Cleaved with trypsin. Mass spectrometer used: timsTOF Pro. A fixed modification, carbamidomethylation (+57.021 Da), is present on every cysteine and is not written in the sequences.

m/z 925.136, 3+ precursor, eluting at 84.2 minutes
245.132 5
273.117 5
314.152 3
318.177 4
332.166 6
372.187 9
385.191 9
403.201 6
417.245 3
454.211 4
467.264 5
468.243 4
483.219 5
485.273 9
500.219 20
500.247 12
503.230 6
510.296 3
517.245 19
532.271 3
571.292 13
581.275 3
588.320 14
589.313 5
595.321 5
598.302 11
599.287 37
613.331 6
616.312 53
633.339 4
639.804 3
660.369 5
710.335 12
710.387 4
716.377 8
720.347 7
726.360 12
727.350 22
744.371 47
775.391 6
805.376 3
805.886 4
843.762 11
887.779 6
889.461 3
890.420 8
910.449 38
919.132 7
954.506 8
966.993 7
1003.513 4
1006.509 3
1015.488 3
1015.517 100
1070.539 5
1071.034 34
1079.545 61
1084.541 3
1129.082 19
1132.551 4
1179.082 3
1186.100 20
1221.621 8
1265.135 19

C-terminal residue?
K, lysine.

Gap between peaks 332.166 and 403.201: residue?
gap=71.035; residue=alanine (A); residue mass=71.037

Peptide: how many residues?
Peptide length = 25 residues.

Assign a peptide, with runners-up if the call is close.
* LMSANVQPIPIGLECFIDDKDVNGK [99%]

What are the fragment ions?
{"y18^2": 1015.517, "y19^2": 1079.545, "b6": 616.312, "b7": 744.371, "y16^2": 910.449, "b6-NH3": 599.287, "y19-NH3^2": 1071.034, "b7-NH3": 727.350, "y21^2": 1186.100, "b5-NH3": 500.219, "y20^2": 1129.082, "b5": 517.245, "y23^2": 1265.135, "a6": 588.320, "b7-H2O": 726.360, "b6-H2O": 598.302, "y23^3": 843.762, "b4-H2O": 385.191, "internal SANV": 372.187, "b9": 954.506, "a7": 716.377, "y8": 890.420, "y22^2": 1221.621, "y17^2": 966.993, "precursor-H2O^3": 919.132, "y7": 775.391, "b4": 403.201, "b3": 332.166, "b2": 245.132, "y6": 660.369, "y19-H2O^2": 1070.539, "y3": 318.177, "y9": 1003.513, "b3-H2O": 314.152, "y5": 532.271, "y14^2": 805.376, "internal PIGLE": 510.296, "y4": 417.245, "b21^2": 1179.082, "y18-H2O^2": 1006.509}